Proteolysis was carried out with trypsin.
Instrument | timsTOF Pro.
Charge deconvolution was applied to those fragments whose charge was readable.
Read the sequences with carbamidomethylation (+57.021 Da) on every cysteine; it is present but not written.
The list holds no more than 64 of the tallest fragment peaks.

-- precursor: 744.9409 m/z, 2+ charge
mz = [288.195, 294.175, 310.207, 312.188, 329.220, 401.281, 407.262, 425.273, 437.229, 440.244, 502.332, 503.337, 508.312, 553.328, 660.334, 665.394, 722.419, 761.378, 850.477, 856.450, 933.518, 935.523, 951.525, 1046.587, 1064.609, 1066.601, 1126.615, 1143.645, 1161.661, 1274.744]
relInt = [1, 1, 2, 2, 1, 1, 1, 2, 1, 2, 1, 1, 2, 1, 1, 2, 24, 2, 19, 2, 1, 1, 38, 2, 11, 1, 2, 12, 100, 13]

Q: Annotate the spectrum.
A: 502.332 y4+, 665.394 y5+, 722.419 y6+, 850.477 y7+, 951.525 y8+, 1064.609 y9+, 1161.661 y10+, 1274.744 y11+, 425.273 b4+, 933.518 y8-H2O+, 1143.645 y10-H2O+, 407.262 b4-H2O+, 312.188 int TIP, 660.334 int PLTQGY

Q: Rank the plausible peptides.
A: ITIPLTQGYTILR, probability 99%

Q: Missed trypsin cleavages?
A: Zero missed sites.